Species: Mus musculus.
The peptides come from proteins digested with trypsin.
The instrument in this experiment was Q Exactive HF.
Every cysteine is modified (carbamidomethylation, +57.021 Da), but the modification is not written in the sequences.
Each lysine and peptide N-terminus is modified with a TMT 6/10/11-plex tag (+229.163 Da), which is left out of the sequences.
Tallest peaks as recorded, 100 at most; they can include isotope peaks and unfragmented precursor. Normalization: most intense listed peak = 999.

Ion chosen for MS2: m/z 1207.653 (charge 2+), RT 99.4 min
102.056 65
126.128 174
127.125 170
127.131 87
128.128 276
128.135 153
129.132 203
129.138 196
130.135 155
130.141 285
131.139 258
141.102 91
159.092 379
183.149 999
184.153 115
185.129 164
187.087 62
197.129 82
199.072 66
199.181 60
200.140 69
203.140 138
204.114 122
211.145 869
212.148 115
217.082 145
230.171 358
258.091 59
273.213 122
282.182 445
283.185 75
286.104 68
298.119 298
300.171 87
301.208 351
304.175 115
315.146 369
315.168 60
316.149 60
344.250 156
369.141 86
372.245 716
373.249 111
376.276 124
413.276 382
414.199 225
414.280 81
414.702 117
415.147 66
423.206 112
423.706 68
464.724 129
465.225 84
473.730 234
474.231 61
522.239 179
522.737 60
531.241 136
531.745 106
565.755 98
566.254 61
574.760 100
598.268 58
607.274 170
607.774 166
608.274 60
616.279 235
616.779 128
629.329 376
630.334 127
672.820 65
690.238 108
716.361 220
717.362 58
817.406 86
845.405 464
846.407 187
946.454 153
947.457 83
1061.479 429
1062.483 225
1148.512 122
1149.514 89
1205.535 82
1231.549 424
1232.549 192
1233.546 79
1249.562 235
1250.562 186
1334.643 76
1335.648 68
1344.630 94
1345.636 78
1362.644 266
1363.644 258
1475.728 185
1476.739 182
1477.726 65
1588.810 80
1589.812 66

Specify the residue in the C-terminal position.
Leucine or isoleucine (L/I).

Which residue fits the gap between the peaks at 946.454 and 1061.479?
Difference 115.025, in line with aspartate (D) (residue mass 115.027).

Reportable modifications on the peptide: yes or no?
No, none to report.

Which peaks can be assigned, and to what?
102.06 immonium E, 126.13 tag reporter, 127.13 tag reporter, 127.13 tag reporter, 128.13 tag reporter, 128.14 tag reporter, 129.13 tag reporter, 129.14 tag reporter, 130.14 tag reporter, 130.14 tag reporter, 131.14 tag reporter, 159.09 immonium W, 183.15 int PL-CO, 184.15 int PL-CO isotope, 185.13 y2-H2O, 197.13 int VP, 199.07 int SE-H2O, 203.14 y2, 211.15 int PL, 212.15 int PL isotope, 217.08 int SE, 230.17 cleaved tag, 258.09 int PC, 273.21 a1, 282.18 int PLA, 283.19 int PLA isotope, 300.17 int IW, 301.21 b1, 315.15 int WQ, 316.15 int WQ isotope, 344.25 a2, 372.25 b2, 373.25 b2 isotope, 413.28 y4, 414.28 y4 isotope, 629.33 b4, 630.33 b4 isotope, 690.24 int PCSETD, 716.36 b5, 717.36 b5 isotope, 817.41 a6, 845.41 b6, 846.41 b6 isotope, 946.45 b7, 947.46 b7 isotope, 1061.48 b8, 1062.48 b8 isotope, 1148.51 b9, 1149.51 b9 isotope, 1231.55 b10-H2O, 1232.55 b10-H2O isotope, 1233.55 b10-H2O 2nd isotope, 1249.56 b10, 1250.56 b10 isotope, 1334.64 a11, 1335.65 a11 isotope, 1344.63 b11-H2O, 1345.64 b11-H2O isotope, 1362.64 b11, 1363.64 b11 isotope, 1475.73 b12, 1476.74 b12 isotope, 1588.81 b13, 1589.81 b13 isotope

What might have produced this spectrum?
1. AAPCSETDSTLLIWQVPLAL - 0.99

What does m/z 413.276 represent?
The peak at m/z 413.276 is assigned to y4, which represents the last 4 residues (PLAL), charge 1+.

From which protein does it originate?
Rho guanine nucleotide exchange factor 10-like protein (Arhgef10l, A2AWP8), residues 1261 to 1280.